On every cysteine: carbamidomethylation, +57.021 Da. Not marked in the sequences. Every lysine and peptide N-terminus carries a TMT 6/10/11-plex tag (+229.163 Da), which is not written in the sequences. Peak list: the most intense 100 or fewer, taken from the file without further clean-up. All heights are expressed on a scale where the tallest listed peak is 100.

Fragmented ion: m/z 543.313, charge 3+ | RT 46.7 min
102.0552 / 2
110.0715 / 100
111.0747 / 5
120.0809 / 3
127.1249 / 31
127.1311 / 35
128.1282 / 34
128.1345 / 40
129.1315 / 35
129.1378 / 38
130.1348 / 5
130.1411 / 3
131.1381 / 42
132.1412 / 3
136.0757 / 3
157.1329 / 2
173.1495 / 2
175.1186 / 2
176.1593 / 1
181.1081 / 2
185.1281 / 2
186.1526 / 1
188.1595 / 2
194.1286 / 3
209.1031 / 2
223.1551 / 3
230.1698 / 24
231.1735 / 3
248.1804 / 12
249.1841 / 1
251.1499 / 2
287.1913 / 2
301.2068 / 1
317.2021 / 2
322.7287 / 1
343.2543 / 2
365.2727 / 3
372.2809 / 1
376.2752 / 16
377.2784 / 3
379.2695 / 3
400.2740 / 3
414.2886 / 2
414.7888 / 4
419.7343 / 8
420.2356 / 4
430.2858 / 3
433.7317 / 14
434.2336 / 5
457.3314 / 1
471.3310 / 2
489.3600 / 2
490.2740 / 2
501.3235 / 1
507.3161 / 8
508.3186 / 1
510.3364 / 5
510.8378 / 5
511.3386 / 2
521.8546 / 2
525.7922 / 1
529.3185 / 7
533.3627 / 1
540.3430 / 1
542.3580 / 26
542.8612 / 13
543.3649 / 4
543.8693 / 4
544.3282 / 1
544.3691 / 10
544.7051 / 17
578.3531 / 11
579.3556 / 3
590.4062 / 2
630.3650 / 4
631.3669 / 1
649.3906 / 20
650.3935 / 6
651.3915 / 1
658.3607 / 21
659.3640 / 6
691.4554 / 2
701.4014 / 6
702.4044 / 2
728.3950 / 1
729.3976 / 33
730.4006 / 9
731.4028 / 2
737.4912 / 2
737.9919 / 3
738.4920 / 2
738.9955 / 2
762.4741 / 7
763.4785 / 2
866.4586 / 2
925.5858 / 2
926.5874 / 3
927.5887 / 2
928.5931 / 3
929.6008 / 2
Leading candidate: GLEEAHLAAMK, 0.99
Calculated monoisotopic mass: 1626.9169 Da
Share of listed intensity explained: 77%
Bond coverage: 10 of 10
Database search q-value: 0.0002
From protein: 2',3'-cyclic-nucleotide 3'-phosphodiesterase (CNP, I3IXM1)
Position in protein: 410-420
Protein's organism: Oreochromis niloticus
Residues the ladder does not order: none
Peak annotations: 376.2752 y(1) | 507.3161 y(2) | 578.3531 y(3) | 649.3906 y(4) | 762.4741 y(5) | 287.1913 b(1) | 400.2740 b(2) | 529.3185 b(3) | 658.3607 b(4) | 729.3976 b(5) | 866.4586 b(6) | 433.7317 b(6)^2+ | 490.2740 b(7)^2+ | 525.7922 b(8)^2+ | 372.2809 a(2) | 501.3235 a(3) | 630.3650 a(4) | 701.4014 a(5) | 157.1329 LA-28 internal | 181.1081 AH-28 internal | 185.1281 LA internal | 209.1031 AH internal | 223.1551 HL-28 internal | 251.1499 HL internal | 102.0552 imm E | 110.0715 imm H | 230.1698 intact tag | 127.1249 tag reporter | 127.1311 tag reporter | 128.1282 tag reporter | 128.1345 tag reporter | 129.1315 tag reporter | 129.1378 tag reporter | 130.1348 tag reporter | 130.1411 tag reporter | 131.1381 tag reporter | 111.0747 imm H iso1 | 132.1412 tag reporter iso1 | 231.1735 intact tag iso1 | 377.2784 y(1) iso1 | 434.2336 b(6)^2+ iso1 | 508.3186 y(2) iso1 | 579.3556 y(3) iso1 | 631.3669 a(4) iso1 | 650.3935 y(4) iso1 | 651.3915 y(4) iso2 | 659.3640 b(4) iso1 | 702.4044 a(5) iso1 | 730.4006 b(5) iso1 | 731.4028 b(5) iso2 | 763.4785 y(5) iso1

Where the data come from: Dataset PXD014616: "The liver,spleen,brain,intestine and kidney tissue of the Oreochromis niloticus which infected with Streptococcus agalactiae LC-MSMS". The sample was sourced from Oreochromis niloticus niloticus. Sample conditions: fraction: 10. The digesting enzyme was trypsin. Data were collected with HCD fragmentation on Q Exactive.